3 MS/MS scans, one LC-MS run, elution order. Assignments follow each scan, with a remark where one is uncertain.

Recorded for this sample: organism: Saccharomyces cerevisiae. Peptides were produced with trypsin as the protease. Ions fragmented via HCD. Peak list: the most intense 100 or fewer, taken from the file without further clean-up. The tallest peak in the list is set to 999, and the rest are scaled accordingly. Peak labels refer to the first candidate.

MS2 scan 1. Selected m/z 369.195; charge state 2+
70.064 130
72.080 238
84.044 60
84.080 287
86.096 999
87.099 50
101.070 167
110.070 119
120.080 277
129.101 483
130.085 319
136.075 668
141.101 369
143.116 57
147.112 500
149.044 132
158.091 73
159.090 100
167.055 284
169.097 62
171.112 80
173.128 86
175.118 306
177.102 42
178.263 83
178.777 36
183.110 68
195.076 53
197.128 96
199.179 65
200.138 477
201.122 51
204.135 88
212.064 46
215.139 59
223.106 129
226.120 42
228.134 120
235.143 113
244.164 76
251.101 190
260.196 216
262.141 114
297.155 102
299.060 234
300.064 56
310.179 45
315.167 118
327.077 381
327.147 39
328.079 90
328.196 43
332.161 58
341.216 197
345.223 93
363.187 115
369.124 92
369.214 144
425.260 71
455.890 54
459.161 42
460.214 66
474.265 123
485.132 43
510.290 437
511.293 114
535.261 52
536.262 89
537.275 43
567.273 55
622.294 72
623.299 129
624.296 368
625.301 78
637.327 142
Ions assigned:
- 84.08: imm(K-NH3)
- 86.10: imm(L/I)
- 87.10: imm(L/I) iso1
- 120.08: imm(F)
- 129.10: y1-H2O
- 130.09: y1-NH3
- 143.12: a2
- 147.11: y1
- 171.11: b2
- 200.14: a3
- 228.13: b3
- 262.14: y2
- 363.19: y3
- 567.27: y5
- 624.30: y6
- 625.30: y6 iso1
Top candidate: LGGFTDK (strong, 85%)
Explained intensity: 37% | Neutral mass: 736.375 Da

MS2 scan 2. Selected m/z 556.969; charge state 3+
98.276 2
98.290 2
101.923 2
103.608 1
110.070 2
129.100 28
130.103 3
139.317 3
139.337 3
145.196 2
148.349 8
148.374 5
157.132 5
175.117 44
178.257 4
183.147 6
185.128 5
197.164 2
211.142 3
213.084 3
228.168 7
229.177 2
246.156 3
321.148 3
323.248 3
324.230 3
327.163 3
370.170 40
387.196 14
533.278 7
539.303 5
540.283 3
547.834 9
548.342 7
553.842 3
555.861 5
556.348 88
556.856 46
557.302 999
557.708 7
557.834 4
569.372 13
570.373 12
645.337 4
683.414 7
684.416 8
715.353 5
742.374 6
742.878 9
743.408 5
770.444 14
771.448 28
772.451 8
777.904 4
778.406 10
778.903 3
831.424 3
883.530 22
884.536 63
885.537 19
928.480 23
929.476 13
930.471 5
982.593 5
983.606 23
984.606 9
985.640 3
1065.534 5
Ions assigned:
- 157.13: a2
- 175.12: y1
- 185.13: b2
- 387.20: y3-H2O
- 742.88: y13++
- 778.41: y14++
- 778.90: y14++ iso1
- 831.42: y7
- 928.48: y8
- 929.48: y8 iso1
- 930.47: y8 iso2
Top candidate: LAERLGTPELSPTER (weak, 40%)
Neutral mass: 1667.885 Da

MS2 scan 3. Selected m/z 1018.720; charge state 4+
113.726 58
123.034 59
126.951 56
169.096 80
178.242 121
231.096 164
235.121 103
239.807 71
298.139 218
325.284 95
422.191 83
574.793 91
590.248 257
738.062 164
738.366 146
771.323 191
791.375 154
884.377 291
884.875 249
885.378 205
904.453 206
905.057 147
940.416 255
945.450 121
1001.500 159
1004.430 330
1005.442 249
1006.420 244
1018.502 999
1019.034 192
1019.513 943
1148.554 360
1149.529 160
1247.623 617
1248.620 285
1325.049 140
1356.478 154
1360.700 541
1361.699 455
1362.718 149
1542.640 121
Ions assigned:
- 169.10: internal-PA
- 231.10: b2
- 298.14: internal-PAE
- 574.79: b10++
- 590.25: internal-PAEYE
- 771.32: y14++
- 884.38: y16++
- 884.88: y16++ iso1
- 885.38: y16++ iso2
- 1001.50: b9-H2O
- 1004.43: y10
- 1005.44: y10 iso1
- 1148.55: b10
- 1247.62: b11
- 1248.62: b11 iso1
- 1360.70: b12
- 1361.70: b12 iso1
Top candidate: TEILPHVNDEVLPAEYELNQPEPEHC[+71.0371]PGPESDM[+15.9949]AGK (weak, 60%)
Neutral mass: 4070.851 Da